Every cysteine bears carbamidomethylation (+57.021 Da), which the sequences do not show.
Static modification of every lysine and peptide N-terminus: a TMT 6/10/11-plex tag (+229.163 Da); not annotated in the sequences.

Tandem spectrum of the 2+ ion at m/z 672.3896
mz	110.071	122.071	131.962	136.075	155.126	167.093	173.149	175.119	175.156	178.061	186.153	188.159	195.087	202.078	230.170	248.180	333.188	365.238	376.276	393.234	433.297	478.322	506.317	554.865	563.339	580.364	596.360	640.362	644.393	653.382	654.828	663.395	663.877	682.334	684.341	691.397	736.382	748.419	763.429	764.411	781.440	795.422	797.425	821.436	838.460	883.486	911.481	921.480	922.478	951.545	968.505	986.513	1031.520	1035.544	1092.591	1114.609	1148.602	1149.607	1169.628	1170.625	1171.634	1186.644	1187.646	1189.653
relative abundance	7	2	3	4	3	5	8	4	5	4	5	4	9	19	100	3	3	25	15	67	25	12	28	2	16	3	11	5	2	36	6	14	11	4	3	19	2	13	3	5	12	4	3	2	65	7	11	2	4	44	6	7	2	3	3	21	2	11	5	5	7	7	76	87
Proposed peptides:
1) YLGQGYGK: 99%
Formula: C57[13C]8H100N12[15N]2O16
Calculated monoisotopic mass: 1342.7651 Da
Error: -0.3 ppm
Matched intensity: 58%
Backbone bonds with an ion: 7 of 7
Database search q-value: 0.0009
Source protein: DUF3575 domain-containing protein (EG352_12100, A0AAD0YW10)
Residues: 102-109
Residues whose order the peaks leave open: none
Fragment matches: Y immonium (136.075), cleaved tag (230.170), a1 (365.238), y1 (376.276), b1 (393.234), y2 (433.297), a2 (478.322), b2 (506.317), b3 (563.339), y3 (596.360), y4 (653.382), parent-NH3++ (663.877), b4 (691.397), b5 (748.419), y5-NH3 (764.411), y5 (781.440), y6-NH3 (821.436), y6 (838.460), a6 (883.486), b6 (911.481), y7 (951.545), b7 (968.505)

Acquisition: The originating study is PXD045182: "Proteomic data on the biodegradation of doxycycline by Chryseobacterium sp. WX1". The sample originates from Chryseobacterium sp. P567. Sample conditions: strain: WX1; material: cells; time: 24 h; medium: doxycycline degradation medium. Proteolysis was carried out with trypsin. Instrument: Orbitrap Exploris 480; fragmentation: HCD.